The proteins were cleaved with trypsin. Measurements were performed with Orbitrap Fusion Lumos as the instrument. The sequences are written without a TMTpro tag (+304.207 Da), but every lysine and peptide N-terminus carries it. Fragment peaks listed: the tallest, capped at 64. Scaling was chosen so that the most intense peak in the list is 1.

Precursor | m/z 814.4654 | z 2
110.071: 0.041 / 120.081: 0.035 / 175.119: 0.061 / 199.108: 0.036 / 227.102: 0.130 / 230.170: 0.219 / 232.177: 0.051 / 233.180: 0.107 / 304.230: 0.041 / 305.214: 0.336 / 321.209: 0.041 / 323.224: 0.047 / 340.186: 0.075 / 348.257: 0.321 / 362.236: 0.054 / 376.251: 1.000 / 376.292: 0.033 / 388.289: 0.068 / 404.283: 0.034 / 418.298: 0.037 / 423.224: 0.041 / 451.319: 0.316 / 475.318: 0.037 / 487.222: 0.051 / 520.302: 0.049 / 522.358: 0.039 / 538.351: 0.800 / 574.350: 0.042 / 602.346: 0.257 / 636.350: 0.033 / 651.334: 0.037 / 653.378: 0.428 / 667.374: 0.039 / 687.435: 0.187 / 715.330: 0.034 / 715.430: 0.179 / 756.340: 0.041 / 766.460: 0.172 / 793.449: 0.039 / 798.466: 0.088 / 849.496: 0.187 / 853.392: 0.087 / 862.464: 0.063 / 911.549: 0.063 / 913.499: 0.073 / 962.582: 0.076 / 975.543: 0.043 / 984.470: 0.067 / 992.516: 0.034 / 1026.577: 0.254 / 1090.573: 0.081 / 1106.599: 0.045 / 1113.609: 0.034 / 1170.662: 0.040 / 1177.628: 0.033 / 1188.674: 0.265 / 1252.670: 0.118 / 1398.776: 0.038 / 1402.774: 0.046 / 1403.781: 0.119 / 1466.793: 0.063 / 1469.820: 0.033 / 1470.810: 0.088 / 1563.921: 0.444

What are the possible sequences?
APEIM(ox)LN(deam)SK
ID confidence: confident

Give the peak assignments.
- y1, 451.319
- y2, 538.351
- y3, 653.378
- y4, 766.460
- y5, 913.499
- y6, 1026.577
- y8, 1252.670
- b1, 376.251
- b3, 602.346
- b4, 715.430
- b5, 862.464
- b6, 975.543
- b7, 1090.573
- y3-NH3, 636.350
- y5-CH4SO, 849.496
- y6-CH4SO, 962.582
- y8-CH4SO, 1188.674
- b5-CH4SO, 798.466
- b6-CH4SO, 911.549
- b8-CH4SO, 1113.609
- a1, 348.257
- a3, 574.350
- a4, 687.435
- internal PE-CO, 199.108
- internal PE, 227.102
- internal PEI, 340.186
- internal PEIM(ox), 487.222
- internal PEIM(ox)LN(deam), 715.330
- intact tag, 305.214

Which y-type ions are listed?
y1, y2, y3, y4, y5, y6 and y8.

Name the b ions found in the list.
b1, b3, b4, b5, b6 and b7.

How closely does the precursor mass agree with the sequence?
A theoretical m/z of 814.4647 puts the error at +0.9 ppm.

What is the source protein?
Mitogen-activated protein kinase 1 (Mapk1, P63085), residues 193 to 201; the same sequence is also encoded elsewhere (other genes: 2).